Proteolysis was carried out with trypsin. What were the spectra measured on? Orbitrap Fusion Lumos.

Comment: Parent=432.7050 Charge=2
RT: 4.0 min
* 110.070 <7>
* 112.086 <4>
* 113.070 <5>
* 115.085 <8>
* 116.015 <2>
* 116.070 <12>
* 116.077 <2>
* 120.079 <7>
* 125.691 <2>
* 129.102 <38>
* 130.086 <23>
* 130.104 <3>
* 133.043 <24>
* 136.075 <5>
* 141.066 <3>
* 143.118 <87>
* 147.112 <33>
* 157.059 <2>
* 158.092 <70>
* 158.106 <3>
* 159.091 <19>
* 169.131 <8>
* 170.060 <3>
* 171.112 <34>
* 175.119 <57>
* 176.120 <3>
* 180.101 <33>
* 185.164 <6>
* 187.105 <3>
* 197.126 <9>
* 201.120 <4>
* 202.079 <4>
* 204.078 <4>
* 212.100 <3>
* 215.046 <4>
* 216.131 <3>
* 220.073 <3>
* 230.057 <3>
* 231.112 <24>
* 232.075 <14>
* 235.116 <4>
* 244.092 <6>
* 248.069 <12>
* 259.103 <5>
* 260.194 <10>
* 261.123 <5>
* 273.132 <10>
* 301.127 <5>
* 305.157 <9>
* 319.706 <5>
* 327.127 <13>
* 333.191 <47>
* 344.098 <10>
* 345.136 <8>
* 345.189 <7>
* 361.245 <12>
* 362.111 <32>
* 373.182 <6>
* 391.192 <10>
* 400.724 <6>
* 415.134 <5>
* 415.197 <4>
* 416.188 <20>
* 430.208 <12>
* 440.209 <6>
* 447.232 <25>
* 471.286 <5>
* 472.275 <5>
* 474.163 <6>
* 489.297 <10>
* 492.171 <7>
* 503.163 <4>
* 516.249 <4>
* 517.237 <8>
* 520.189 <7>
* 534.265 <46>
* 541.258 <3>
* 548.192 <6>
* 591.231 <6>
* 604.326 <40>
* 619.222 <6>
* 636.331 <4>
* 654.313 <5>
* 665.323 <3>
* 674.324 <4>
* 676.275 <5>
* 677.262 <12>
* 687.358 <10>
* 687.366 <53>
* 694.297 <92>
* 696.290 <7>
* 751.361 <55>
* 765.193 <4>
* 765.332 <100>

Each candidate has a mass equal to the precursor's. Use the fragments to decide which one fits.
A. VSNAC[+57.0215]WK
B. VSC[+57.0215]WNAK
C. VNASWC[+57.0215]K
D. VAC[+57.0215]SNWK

Answer: D
Looking at matched b and y ions, we get 4 for A, 3 for B, 2 for C and 7 for D.

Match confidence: near certain
Assignments: 129.102 y1-H2O; 130.086 y1-NH3; 130.104 y1-H2O 13C; 133.043 imm C(cam); 143.118 a2; 147.112 y1; 159.091 imm W; 171.112 b2; 333.191 y2; 344.098 int C[+57.0215]SN-H2O; 362.111 int C[+57.0215]SN; 430.208 y3-NH3; 447.232 y3; 517.237 y4-NH3; 534.265 y4; 548.192 int C[+57.0215]SNW; 694.297 y5; 765.332 y6